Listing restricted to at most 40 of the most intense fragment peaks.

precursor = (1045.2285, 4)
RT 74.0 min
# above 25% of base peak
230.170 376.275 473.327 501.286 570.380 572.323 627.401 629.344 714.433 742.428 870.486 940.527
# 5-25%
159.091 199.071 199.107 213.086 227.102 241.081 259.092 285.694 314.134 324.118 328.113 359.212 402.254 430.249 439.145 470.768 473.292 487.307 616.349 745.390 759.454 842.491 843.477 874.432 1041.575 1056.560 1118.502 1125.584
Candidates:
1. (tmt)-EAAAGIQWS(ph)EEET(ph)EDEEEEK(tmt)EVTPESGPPK(tmt) - 75%
2. (tmt)-EAAAGIQWS(ph)EEETEDEEEEK(tmt)EVT(ph)PESGPPK(tmt) - 10%
3. (tmt)-EAAAGIQWSEEET(ph)EDEEEEK(tmt)EVT(ph)PESGPPK(tmt) - 10%
Protein match: 28S rRNA (cytosine(4447)-C(5))-methyltransferase (NOP2, P46087)
Position in protein: 173-202
Taxon: Homo sapiens
Precursor neutral mass: 4176.885 Da
Labelled peaks for the first candidate: 376.275 [y1 +K(tmt)], 473.327 [y2 +P], 570.380 [y3 +P], 285.694 [y3++], 627.401 [y4 +G], 714.433 [y5 +S], 843.477 [y6 +E], 940.527 [y7 +P], 470.768 [y7++], 1041.575 [y8 +T], 359.212 [b1 +(tmt)-E], 430.249 [b2 +A], 501.286 [b3 +A], 572.323 [b4 +A], 629.344 [b5 +G], 742.428 [b6 +I], 870.486 [b7 +Q], 1056.560 [b8 +W], 1125.584 [b9-H3PO4], 402.254 [a2], 473.292 [a3], 842.491 [a7], 199.107 [TP internal], 227.102 [PE internal], 241.081 [EE-H2O internal], 259.092 [EE internal], 314.134 [PES internal], 487.307 [EK(tmt) internal], 616.349 [EEK(tmt) internal], 745.390 [EEEK(tmt) internal], 159.091 [Imm-W], 230.170 [tag ion]

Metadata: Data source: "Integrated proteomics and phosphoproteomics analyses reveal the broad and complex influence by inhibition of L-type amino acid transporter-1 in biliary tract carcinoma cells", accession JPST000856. Organism of origin: Homo sapiens. Experimental condition: strain: KKU-100; material: biliary tract cancer cells; extract: IMAC phosphopeptide enrichment. Proteolytic enzyme: trypsin. The peptides were measured on Q Exactive.